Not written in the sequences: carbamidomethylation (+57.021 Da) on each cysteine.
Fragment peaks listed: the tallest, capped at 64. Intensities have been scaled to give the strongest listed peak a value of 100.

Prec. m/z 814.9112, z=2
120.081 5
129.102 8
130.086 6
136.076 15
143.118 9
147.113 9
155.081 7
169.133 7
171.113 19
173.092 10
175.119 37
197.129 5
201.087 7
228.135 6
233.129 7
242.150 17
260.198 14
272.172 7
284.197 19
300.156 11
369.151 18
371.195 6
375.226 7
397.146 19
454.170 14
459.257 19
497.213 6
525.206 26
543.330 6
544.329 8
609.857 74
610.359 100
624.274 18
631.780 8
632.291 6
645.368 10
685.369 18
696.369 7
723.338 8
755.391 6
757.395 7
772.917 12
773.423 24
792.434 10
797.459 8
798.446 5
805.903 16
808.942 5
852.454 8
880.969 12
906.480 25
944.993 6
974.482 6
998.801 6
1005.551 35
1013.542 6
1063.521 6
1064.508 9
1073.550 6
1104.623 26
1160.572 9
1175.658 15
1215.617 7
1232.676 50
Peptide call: DSGHGAVVNFGSGIGVR (0.99)
Calculated mass: 1627.8067 Da | Mass error: +0.7 ppm | Explained intensity: 40% | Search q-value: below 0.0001 | From protein: Short-chain dehydrogenase, SDR family (FRAAL0321, Q0RTV1) | Taxon: Frankia alni | Residues whose order the peaks leave open: S2-G3, G11-V16
Peak identities:
F immonium: 120.081
y1: 175.119
internal GAV: 228.135
a4: 369.151
b4: 397.146
b5: 454.170
a6: 497.213
b6: 525.206
b7: 624.274
y7: 645.368
y14^2: 685.369
b8: 723.338
y16^2: 757.395
y8: 792.434
parent-18^2: 805.903
y9: 906.480
y10: 1005.551
y11: 1104.623
y12: 1175.658
y13: 1232.676

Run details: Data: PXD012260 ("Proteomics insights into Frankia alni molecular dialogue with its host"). The material is from Frankia alni ACN14a. Conditions of this sample: strain: ACN14a. The protease used was trypsin. Mass spectrometer: Q Exactive.